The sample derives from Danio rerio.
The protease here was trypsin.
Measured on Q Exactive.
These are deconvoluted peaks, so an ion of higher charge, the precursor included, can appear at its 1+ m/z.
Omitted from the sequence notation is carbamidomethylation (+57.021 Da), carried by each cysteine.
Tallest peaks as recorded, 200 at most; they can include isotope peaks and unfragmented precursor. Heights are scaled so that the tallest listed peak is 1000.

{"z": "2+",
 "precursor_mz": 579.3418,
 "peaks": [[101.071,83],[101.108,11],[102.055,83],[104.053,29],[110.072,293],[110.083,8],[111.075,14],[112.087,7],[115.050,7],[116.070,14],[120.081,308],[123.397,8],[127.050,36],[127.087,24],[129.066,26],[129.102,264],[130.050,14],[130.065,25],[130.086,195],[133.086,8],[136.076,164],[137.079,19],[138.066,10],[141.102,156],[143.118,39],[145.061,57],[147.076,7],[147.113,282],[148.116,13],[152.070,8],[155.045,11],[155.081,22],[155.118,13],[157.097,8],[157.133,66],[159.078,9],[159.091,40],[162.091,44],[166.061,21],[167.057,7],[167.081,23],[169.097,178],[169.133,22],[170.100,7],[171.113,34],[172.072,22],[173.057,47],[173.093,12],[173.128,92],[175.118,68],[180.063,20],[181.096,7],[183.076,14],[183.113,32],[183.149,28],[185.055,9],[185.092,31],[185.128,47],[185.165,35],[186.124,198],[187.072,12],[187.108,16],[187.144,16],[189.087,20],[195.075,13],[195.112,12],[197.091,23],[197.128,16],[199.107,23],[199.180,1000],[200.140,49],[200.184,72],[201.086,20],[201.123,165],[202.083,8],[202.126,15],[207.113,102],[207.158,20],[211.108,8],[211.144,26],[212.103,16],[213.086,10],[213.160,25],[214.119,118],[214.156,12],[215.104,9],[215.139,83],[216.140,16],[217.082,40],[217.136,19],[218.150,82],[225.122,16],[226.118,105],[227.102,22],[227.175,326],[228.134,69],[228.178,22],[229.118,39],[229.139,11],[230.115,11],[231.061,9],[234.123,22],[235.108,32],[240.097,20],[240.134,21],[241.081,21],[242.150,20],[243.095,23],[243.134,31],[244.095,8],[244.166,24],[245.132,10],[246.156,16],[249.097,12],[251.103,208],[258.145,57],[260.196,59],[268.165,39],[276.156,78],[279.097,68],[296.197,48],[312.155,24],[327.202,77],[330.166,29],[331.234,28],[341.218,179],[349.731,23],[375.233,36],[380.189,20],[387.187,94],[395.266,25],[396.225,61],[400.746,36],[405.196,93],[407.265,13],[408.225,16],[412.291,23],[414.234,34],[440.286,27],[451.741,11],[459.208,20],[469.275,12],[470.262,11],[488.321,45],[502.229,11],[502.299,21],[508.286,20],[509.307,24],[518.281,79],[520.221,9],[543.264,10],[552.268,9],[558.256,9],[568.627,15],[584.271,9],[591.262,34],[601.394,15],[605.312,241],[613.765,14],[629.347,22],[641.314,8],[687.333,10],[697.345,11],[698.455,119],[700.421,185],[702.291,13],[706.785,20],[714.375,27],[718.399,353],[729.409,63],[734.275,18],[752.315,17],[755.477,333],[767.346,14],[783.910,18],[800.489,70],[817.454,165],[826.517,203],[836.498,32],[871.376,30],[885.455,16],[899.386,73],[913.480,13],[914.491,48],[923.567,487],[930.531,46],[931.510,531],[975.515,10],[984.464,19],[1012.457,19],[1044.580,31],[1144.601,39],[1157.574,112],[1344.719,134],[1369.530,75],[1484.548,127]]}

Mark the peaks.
[(101.108, "imm K"), (102.055, "imm E"), (129.102, "y1-H2O"), (130.086, "y1-NH3"), (147.113, "y1"), (148.116, "y1 M+1"), (199.180, "a2"), (200.184, "a2 M+1"), (227.175, "b2"), (228.178, "b2 M+1"), (258.145, "y2-H2O"), (276.156, "y2"), (312.155, "internal SIE-H2O"), (327.202, "internal INV"), (330.166, "internal SIE"), (341.218, "b3"), (387.187, "y3-H2O"), (405.196, "y3"), (412.291, "a4"), (414.234, "internal NVLS"), (440.286, "b4"), (459.208, "internal SIEE"), (518.281, "y4"), (605.312, "y5"), (718.399, "y6"), (914.491, "y8-NH3"), (931.510, "y8")]

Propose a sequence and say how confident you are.
LINVLSIEEK - high

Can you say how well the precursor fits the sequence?
The calculated value is m/z 579.3424, and the resulting error is -1.1 ppm.

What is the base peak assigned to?
It is a2 at m/z 199.180: the first 2 residues (LI), charge 1+, minus CO.

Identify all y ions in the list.
y1, y2, y3, y4, y5, y6 and y8.

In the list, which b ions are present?
b2, b3 and b4.